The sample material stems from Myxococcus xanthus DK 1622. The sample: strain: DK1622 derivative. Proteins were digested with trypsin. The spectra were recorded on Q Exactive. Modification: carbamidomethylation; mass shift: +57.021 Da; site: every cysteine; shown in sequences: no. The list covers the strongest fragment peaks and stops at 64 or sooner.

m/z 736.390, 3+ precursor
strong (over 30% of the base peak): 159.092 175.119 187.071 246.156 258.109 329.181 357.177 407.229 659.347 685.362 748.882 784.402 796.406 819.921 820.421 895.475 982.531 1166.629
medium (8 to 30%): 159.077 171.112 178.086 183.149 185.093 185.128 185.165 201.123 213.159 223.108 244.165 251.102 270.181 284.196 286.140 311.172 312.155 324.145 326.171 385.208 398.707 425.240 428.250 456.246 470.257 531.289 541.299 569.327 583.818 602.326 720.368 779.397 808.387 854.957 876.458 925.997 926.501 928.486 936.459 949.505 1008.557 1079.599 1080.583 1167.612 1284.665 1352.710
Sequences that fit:
#1 ADAVVLAAGSWSALVHGAGVEAR (confident)
Monoisotopic mass: 2206.1495 Da
Explained intensity: 74%
Bond coverage: 19 of 22
Source protein: Glycine oxidase ThiO (thiO, Q1D4L7)
Position in protein: 199-221
Neutral mass: 2206.148 Da
Order not shown by the fragments: A1-D2, G19-E21
Ion assignments:
- 159.077: a2
- 159.092: imm(W)
- 171.112: int AV
- 175.119: y1
- 185.128: int LA
- 185.165: int VL-CO
- 187.071: b2
- 213.159: int VL
- 246.156: y2
- 258.109: b3
- 270.181: int AVV
- 284.196: int VLA
- 286.140: int DAV
- 329.181: a4
- 357.177: b4
- 385.208: int DAVV
- 398.707: y8++
- 428.250: a5
- 456.246: b5
- 531.289: y5
- 569.327: b6
- 583.818: y12++
- 602.326: y6
- 659.347: y7
- 720.368: y14++
- 748.882: y15++
- 784.402: y16++
- 796.406: y8
- 819.921: y17++
- 820.421: y17++ 13C
- 876.458: y18++
- 895.475: y9
- 925.997: y19++
- 926.501: y19++ 13C
- 1008.557: y10
- 1079.599: y11
- 1166.629: y12
- 1352.710: y13